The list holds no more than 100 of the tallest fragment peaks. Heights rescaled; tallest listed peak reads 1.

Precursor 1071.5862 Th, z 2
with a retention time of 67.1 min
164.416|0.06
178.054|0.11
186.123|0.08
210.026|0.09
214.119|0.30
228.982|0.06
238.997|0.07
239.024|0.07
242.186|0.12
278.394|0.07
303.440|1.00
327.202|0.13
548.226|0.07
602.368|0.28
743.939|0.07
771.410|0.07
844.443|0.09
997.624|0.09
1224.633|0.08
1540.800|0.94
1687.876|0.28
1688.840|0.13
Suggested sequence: NVLKFPSDEDLNGAAVALLR, 90%
Mods: none
Elemental formula: C95H156N26O30
Calculated mass: 2141.1481 Da
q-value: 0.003
Species: Drosophila virilis
Matched peaks: {"186.123": "a_2", "214.119": "b_2", "242.186": "internal-LK", "327.202": "b_3", "602.368": "b_5", "844.443": "y_16^2", "997.624": "y_10", "1540.800": "y_15", "1687.876": "y_16"}

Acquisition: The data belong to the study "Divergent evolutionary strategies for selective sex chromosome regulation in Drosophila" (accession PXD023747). Organism: Drosophila virilis. Experimental condition: treatment: FLAG pull-down of MSL2vir-FLAG; extract: anti-FLAG affinity purification, on-bead tryptic digest. Protein digestion was performed with trypsin. MS/MS on Q Exactive HF, fragmentation by HCD.